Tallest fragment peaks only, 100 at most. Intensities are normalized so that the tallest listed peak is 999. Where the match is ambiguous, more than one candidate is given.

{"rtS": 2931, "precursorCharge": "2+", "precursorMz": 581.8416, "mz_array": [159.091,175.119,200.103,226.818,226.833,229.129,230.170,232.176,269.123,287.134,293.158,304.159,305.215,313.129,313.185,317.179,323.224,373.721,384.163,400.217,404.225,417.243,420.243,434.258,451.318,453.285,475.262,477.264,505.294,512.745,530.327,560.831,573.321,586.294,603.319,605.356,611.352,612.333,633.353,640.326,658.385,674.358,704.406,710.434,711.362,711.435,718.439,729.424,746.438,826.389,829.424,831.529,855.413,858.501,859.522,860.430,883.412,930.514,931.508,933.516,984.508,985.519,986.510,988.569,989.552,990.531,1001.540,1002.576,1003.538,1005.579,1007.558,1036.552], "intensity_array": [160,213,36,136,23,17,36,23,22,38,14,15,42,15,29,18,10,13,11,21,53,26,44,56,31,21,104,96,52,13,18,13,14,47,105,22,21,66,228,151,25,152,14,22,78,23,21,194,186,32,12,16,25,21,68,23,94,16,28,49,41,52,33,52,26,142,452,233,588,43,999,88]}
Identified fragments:
175.119 y1 +R
304.159 y2 +E
417.243 y3 +L
530.327 y4 +L
658.385 y5 +Q
729.424 y6 +A
434.258 b1 +(tmtpro)-E
505.294 b2 +A
633.353 b3 +Q
746.438 b4 +L
859.522 b5 +L
988.569 b6 +E
287.134 y2-NH3
400.217 y3-NH3
605.356 a3
718.439 a4
831.529 a5
573.321 prec-NH3²⁺
313.185 int AQL
305.215 intact tag
Call: (tmtpro)-EAQLLER
P(correct): 0.99
Mods: a TMTpro tag on the N-terminus | Calculated mass: 1161.6678 Da

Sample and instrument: Protease for the digest: trypsin. MS/MS acquired on Orbitrap Fusion Lumos.